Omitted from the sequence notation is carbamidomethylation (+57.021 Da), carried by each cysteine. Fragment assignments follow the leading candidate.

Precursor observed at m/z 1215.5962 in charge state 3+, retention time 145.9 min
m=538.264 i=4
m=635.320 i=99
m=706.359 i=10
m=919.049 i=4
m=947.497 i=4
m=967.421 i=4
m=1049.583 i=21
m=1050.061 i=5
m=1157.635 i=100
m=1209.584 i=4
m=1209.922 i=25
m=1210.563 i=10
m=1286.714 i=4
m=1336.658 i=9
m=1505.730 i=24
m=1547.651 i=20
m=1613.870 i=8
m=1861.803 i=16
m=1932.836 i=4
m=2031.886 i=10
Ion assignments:
- y_4, 538.264
- y_5, 635.320
- y_6, 706.359
- y_8, 947.497
- y_10, 1157.635
- y_14, 1613.870
- y_20^2, 1049.583
- b_13, 1547.651
- b_17, 1861.803
- b_18, 1932.836
- b_19, 2031.886
- b_28^2, 1505.730
- parent-H2O^3, 1209.584
- parent-NH3^3, 1209.922
Call: TFNQDRPQSNEDDGSGLAVQEAKPILQAPPMYK [very likely]
PTMs: none
Elemental formula: C157H246N44O54S
Monoisotopic mass: 3643.7577 Da
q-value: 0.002
Protein match: ATP-dependent Clp protease adapter protein ClpS (clpS, Q88FS4)
Precursor neutral mass: 3643.767 Da

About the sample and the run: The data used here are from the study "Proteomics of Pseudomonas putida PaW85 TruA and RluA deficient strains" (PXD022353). Species sampled: Pseudomonas putida KT2440. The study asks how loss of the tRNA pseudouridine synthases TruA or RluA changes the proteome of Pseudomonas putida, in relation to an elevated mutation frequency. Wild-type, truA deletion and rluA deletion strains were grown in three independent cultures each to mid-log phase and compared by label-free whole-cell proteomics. Recorded for this sample: strain: PaW85 (KT2440 isogenic); material: whole cells; genotype: wild type; medium: M9 glucose + casamino acids; time: mid-log phase. The protein sample was treated with trypsin for digestion. These spectra were measured on LTQ Orbitrap XL.